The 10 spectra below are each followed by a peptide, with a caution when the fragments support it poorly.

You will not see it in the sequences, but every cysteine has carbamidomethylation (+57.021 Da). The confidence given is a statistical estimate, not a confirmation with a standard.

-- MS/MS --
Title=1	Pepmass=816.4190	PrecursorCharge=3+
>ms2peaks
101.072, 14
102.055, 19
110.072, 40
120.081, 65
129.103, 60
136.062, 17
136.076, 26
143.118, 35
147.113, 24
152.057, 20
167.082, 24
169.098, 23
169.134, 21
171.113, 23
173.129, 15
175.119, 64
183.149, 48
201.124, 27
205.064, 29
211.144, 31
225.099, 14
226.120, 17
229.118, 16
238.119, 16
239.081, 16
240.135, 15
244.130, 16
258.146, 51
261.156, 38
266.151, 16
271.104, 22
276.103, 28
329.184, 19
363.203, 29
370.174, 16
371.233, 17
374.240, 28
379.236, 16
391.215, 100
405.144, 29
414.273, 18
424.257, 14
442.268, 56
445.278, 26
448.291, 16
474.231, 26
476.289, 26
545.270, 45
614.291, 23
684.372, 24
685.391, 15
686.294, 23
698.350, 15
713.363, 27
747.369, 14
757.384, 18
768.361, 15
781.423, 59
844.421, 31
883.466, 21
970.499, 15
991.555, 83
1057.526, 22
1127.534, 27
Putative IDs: {"S(+79.97)NSVQSLPSPPPAIPLPPLPSDR picked at isotope +1": 0.40, "SNSVQS(+79.97)LPSPPPAIPLPPLPSDR picked at isotope +1": 0.20, "SNS(+79.97)VQSLPSPPPAIPLPPLPSDR picked at isotope +1": 0.15, "SNSVQSLPS(+79.97)PPPAIPLPPLPSDR picked at isotope +1": 0.15}
Annotated peaks (top candidate):
m/z 101.072: immonium Q
m/z 175.119: y1
m/z 266.151: internal PPA
m/z 271.104: b3-H3PO4
m/z 329.184: internal QSL
m/z 363.203: internal PPPA
m/z 370.174: b4-H3PO4
m/z 379.236: internal PPAI
m/z 391.215: y7²⁺
m/z 474.231: y4
m/z 476.289: internal PPPAI
m/z 684.372: y6
m/z 685.391: y13²⁺
m/z 698.350: b7-H3PO4
m/z 781.423: y7
m/z 991.555: y9

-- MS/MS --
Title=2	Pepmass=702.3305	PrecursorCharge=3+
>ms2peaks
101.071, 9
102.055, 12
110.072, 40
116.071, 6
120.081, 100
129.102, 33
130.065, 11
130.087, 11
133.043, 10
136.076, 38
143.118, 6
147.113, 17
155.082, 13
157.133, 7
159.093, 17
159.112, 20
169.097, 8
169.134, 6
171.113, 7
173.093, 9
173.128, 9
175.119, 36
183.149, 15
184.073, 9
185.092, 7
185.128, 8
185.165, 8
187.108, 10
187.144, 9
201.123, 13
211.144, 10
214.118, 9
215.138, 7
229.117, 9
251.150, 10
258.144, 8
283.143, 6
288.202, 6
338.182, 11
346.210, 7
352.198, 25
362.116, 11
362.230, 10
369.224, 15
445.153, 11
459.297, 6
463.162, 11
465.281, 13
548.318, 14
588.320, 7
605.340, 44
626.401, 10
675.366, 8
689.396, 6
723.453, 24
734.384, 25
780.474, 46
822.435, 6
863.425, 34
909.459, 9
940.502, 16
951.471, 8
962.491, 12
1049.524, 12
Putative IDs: {"IACEMYGAASVEFSELAQK picked at isotope +1": 0.90}
Annotated peaks:
m/z 101.071: immonium Q
m/z 102.055: immonium E
m/z 120.081: immonium F
m/z 129.102: y1-H2O
m/z 130.087: y1-NH3
m/z 133.043: immonium C(cam)
m/z 136.076: immonium Y
m/z 147.113: y1
m/z 157.133: a2
m/z 185.128: b2
m/z 258.144: y2-NH3
m/z 338.182: y6²⁺
m/z 346.210: y3
m/z 459.297: y4
m/z 675.366: y6
m/z 822.435: y7
m/z 951.471: y8

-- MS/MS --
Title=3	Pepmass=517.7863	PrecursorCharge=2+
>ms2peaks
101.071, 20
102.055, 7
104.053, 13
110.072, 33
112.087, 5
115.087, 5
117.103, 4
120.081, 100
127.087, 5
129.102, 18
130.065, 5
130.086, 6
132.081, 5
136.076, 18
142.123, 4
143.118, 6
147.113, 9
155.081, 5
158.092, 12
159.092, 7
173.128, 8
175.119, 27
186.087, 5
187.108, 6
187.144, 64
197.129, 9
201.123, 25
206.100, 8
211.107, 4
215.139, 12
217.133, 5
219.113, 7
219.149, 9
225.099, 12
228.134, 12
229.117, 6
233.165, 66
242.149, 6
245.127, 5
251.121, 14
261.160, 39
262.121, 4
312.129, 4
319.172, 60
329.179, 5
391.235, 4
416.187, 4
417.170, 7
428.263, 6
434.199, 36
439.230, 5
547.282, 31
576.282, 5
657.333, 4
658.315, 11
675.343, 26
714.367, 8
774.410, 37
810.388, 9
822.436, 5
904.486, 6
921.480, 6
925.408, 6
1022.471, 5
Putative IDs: {"LFVQLN(+0.98)GSR": 0.99}
Annotated peaks:
m/z 101.071: immonium Q
m/z 112.087: immonium R-NH3
m/z 120.081: immonium F
m/z 158.092: y1-NH3
m/z 175.119: y1
m/z 201.123: internal LN(+0.98)-CO
m/z 228.134: internal VQ
m/z 229.117: internal LN(+0.98)
m/z 233.165: a2
m/z 242.149: internal QL
m/z 245.127: y2-NH3
m/z 261.160: b2
m/z 319.172: y3
m/z 416.187: y4-H2O
m/z 417.170: y4-NH3
m/z 434.199: y4
m/z 547.282: y5
m/z 657.333: y6-H2O
m/z 658.315: y6-NH3
m/z 675.343: y6
m/z 774.410: y7
m/z 921.480: y8

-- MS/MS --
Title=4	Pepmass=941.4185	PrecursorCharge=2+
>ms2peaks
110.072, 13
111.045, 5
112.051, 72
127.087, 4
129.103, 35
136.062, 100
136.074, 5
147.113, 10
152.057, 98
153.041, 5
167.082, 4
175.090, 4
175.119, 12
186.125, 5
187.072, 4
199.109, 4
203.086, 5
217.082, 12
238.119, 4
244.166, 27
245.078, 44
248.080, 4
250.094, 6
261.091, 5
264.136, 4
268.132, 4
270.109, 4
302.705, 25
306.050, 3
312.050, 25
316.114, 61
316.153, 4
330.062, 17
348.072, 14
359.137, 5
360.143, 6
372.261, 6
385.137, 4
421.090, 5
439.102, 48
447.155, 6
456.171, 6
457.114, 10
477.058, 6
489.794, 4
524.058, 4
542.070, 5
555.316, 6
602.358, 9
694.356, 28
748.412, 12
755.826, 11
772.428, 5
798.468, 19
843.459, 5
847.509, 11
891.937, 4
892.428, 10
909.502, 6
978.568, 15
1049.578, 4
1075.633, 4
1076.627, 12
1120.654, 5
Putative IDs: {"DEAMESAAPT(+79.97)PVTEKPK picked at isotope +1": 0.70, "DEAMES(+79.97)AAPTPVTEKPK picked at isotope +1": 0.15}
Annotated peaks (top candidate):
m/z 129.103: y1-H2O
m/z 147.113: y1
m/z 217.082: a2
m/z 244.166: y2
m/z 245.078: b2
m/z 316.114: b3
m/z 372.261: y3
m/z 447.155: b4
m/z 555.316: internal PVTEK
m/z 798.468: y7
m/z 891.937: parent-H3PO4²⁺
m/z 978.568: y9-H3PO4

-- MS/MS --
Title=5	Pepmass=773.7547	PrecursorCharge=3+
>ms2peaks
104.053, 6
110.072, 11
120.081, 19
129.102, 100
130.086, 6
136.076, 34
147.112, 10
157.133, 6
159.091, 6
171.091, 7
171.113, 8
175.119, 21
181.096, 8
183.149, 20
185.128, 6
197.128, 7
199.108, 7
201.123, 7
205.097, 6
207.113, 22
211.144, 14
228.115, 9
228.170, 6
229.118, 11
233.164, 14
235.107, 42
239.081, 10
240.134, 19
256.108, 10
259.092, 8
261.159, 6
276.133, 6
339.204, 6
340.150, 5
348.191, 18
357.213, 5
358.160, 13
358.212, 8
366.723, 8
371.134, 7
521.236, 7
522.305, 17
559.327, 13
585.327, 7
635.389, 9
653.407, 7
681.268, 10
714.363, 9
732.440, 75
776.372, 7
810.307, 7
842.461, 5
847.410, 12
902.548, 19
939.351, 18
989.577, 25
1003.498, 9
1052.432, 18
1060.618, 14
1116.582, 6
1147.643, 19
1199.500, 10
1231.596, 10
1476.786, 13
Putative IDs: {"KVEEVEKPTMSASGLPLFVTR picked at isotope +1": 0.99}
Annotated peaks:
m/z 104.053: immonium M
m/z 120.081: immonium F
m/z 175.119: y1
m/z 211.144: b2-NH3
m/z 228.170: b2
m/z 339.204: b3-H2O
m/z 340.150: internal VEE-H2O
m/z 348.191: internal FVT
m/z 357.213: b3
m/z 358.160: internal VEE
m/z 358.212: y3-NH3
m/z 366.723: y6²⁺
m/z 522.305: y4
m/z 585.327: b5
m/z 635.389: y5
m/z 714.363: b6
m/z 732.440: y6
m/z 842.461: b7
m/z 902.548: y8
m/z 989.577: y9
m/z 1060.618: y10
m/z 1147.643: y11
m/z 1476.786: y14

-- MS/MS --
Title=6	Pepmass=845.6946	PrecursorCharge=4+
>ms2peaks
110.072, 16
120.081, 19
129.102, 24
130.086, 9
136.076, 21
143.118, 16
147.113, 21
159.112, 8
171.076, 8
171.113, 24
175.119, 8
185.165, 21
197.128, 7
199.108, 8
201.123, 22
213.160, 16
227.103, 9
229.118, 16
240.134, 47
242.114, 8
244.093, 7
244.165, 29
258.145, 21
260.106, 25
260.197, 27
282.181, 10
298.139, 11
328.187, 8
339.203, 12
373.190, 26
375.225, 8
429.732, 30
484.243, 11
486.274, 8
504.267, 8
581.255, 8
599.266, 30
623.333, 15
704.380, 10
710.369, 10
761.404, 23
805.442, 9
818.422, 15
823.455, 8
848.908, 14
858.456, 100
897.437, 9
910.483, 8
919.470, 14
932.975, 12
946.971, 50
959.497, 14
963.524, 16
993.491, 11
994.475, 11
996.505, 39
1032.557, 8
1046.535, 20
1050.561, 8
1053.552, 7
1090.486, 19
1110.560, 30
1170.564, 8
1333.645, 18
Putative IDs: {"VCIIHSLSMESPGREPVVIDLSTPGSLEDLK picked at isotope +1": 0.99}
Annotated peaks:
m/z 110.072: immonium H
m/z 129.102: y1-H2O
m/z 130.086: y1-NH3
m/z 147.113: y1
m/z 171.113: internal TP-CO
m/z 185.165: internal VI-CO
m/z 197.128: internal PV
m/z 199.108: internal TP
m/z 201.123: internal SL
m/z 213.160: internal VI
m/z 227.103: internal EP
m/z 229.118: internal ID
m/z 240.134: internal GSL-H2O
m/z 242.114: internal SPG
m/z 258.145: internal GSL
m/z 260.106: b2
m/z 260.197: y2
m/z 328.187: internal VID
m/z 373.190: b3
m/z 375.225: y3
m/z 429.732: y8²⁺
m/z 484.243: internal PGSLE
m/z 486.274: b4
m/z 504.267: y4
m/z 599.266: internal PGSLED
m/z 623.333: b5
m/z 704.380: y6
m/z 710.369: b6
m/z 761.404: y7
m/z 805.442: b7-H2O
m/z 823.455: b7
m/z 848.908: b15²⁺
m/z 858.456: y8
m/z 897.437: b16²⁺
m/z 910.483: b8
m/z 919.470: y26³⁺
m/z 946.971: b17²⁺
m/z 959.497: y9
m/z 996.505: b18²⁺
m/z 1046.535: y10
m/z 1110.560: b20²⁺
m/z 1170.564: b10

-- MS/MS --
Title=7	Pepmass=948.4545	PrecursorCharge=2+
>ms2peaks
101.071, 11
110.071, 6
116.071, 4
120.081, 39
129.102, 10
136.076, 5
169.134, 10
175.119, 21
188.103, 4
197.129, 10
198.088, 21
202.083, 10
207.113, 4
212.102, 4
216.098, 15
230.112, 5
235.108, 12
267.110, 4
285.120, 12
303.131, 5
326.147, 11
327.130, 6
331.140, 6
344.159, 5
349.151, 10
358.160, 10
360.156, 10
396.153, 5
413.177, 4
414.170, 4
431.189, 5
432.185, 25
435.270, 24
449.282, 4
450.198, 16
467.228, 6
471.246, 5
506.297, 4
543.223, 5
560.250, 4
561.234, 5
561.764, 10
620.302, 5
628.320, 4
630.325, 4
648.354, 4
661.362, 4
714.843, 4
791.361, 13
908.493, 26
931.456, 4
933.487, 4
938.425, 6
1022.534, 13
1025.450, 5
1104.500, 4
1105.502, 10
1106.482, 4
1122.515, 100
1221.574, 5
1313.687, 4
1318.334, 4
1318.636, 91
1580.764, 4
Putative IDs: {"FSNTQPVPSFGNE(+14.02)NSTR": 0.85}
Annotated peaks:
m/z 101.071: immonium Q
m/z 120.081: immonium F
m/z 169.134: internal PV-CO
m/z 175.119: y1
m/z 188.103: internal NT-CO
m/z 197.129: internal PV
m/z 198.088: internal NT-H2O
m/z 202.083: internal SN
m/z 207.113: a2
m/z 212.102: internal TQ-H2O
m/z 216.098: internal NT
m/z 230.112: internal TQ
m/z 235.108: b2
m/z 285.120: internal SNT-H2O
m/z 303.131: internal SNT
m/z 326.147: internal NTQ-H2O
m/z 331.140: b3-H2O
m/z 344.159: internal NTQ
m/z 349.151: b3
m/z 431.189: internal SNTQ
m/z 432.185: b4-H2O
m/z 450.198: b4
m/z 560.250: b5-H2O
m/z 561.234: b5-NH3
m/z 561.764: y10²⁺
m/z 620.302: y5
m/z 714.843: y13-H2O²⁺
m/z 791.361: y7
m/z 938.425: y8
m/z 1025.450: y9
m/z 1104.500: y10-H2O
m/z 1105.502: y10-NH3
m/z 1122.515: y10
m/z 1221.574: y11
m/z 1318.636: y12

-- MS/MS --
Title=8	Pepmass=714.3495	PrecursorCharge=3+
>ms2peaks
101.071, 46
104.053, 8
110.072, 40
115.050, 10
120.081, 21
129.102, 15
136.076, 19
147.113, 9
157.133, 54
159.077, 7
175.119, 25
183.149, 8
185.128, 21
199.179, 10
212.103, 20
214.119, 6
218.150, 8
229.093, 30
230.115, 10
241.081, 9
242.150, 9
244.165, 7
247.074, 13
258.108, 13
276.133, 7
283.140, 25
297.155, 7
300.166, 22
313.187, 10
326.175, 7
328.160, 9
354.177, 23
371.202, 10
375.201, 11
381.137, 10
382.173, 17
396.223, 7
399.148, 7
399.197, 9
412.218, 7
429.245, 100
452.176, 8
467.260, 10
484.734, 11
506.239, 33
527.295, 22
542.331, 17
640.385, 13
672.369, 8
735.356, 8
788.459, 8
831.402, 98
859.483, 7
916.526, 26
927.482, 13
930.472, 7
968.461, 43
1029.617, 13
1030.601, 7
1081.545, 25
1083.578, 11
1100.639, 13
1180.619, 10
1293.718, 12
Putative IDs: {"ALQEGTAASMVLHPLDMAER picked at isotope +1": 0.80, "ALQ(+0.98)EGTAASMVLHPLDMAER": 0.10}
Annotated peaks (top candidate):
m/z 101.071: immonium Q
m/z 104.053: immonium M
m/z 110.072: immonium H
m/z 157.133: a2
m/z 175.119: y1
m/z 185.128: b2
m/z 212.103: internal GTA-H2O
m/z 230.115: internal GTA
m/z 313.187: b3
m/z 375.201: y3
m/z 484.734: y8²⁺
m/z 506.239: y4
m/z 831.402: y7
m/z 968.461: y8
m/z 1081.545: y9
m/z 1180.619: y10

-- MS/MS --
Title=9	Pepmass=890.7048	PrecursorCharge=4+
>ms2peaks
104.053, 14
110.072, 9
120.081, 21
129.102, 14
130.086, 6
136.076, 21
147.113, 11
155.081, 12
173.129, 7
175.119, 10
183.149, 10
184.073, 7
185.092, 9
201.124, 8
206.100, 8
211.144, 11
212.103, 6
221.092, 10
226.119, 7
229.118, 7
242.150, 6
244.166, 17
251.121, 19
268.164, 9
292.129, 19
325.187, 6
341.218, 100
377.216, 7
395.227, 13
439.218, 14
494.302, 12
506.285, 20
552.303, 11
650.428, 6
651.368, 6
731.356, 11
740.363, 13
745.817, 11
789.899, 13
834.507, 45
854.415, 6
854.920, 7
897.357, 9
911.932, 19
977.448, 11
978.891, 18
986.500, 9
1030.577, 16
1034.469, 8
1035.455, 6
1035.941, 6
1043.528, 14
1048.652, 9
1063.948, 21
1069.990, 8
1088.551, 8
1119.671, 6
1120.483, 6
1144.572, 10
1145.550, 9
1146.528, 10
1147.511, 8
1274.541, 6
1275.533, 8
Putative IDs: {"APNKPEGHYGIDTVVEDMNATSIATLPSPIVPPK picked at isotope +1": 0.85, "APNKPEGHYGIDTVVEDMN(+0.98)ATSIATLPSPIVPPK": 0.05}
Annotated peaks (top candidate):
m/z 104.053: immonium M
m/z 110.072: immonium H
m/z 129.102: y1-H2O
m/z 130.086: y1-NH3
m/z 136.076: immonium Y
m/z 147.113: y1
m/z 173.129: internal TV-CO
m/z 183.149: internal LP-CO
m/z 185.092: internal PS
m/z 201.124: internal TV
m/z 211.144: internal LP
m/z 212.103: internal PN
m/z 221.092: internal YG
m/z 229.118: internal ID
m/z 244.166: y2
m/z 341.218: y3
m/z 395.227: internal LPSP
m/z 650.428: y6
m/z 731.356: b14-H2O²⁺
m/z 740.363: b14²⁺
m/z 789.899: b15²⁺
m/z 834.507: y8
m/z 854.415: b16²⁺
m/z 854.920: b16²⁺+i
m/z 911.932: b17²⁺
m/z 977.448: b18²⁺
m/z 1034.469: b19²⁺
m/z 1048.652: y10
m/z 1069.990: b20²⁺
m/z 1119.671: y11

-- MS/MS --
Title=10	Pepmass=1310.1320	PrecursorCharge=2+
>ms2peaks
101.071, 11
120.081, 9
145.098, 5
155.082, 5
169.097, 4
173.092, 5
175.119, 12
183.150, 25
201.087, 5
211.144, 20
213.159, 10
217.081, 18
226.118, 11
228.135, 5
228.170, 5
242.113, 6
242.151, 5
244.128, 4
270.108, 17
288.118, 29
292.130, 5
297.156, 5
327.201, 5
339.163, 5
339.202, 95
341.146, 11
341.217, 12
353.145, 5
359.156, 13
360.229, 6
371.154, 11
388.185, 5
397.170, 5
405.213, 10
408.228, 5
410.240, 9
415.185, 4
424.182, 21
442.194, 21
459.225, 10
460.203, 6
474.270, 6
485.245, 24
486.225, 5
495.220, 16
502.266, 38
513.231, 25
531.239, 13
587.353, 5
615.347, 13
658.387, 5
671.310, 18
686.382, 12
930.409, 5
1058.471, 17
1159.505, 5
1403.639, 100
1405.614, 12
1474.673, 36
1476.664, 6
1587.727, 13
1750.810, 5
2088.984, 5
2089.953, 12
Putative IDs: {"TASEAAPLQYLAPFTGACVGEYFR": 0.99}
Annotated peaks:
m/z 101.071: immonium Q
m/z 120.081: immonium F
m/z 145.098: a2
m/z 155.082: b2-H2O
m/z 173.092: b2
m/z 175.119: y1
m/z 242.113: b3-H2O
m/z 270.108: internal ASE-H2O
m/z 288.118: internal ASE
m/z 339.202: internal PLQ
m/z 359.156: internal ASEA
m/z 371.154: b4-H2O
m/z 405.213: internal LQY
m/z 410.240: internal APLQ
m/z 442.194: b5-H2O
m/z 460.203: b5
m/z 485.245: y3
m/z 502.266: internal PLQY
m/z 513.231: b6-H2O
m/z 531.239: b6
m/z 615.347: internal PLQYL
m/z 671.310: y5
m/z 686.382: internal PLQYLA
m/z 930.409: y7
m/z 1058.471: y9
m/z 1159.505: y10
m/z 1403.639: y12
m/z 1474.673: y13
m/z 1750.810: y15
m/z 2088.984: y18

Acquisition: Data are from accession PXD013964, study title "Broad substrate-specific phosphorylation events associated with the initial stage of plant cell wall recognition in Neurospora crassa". Organism(s): Neurospora crassa. The sample was digested using trypsin. MS/MS acquired on Q Exactive.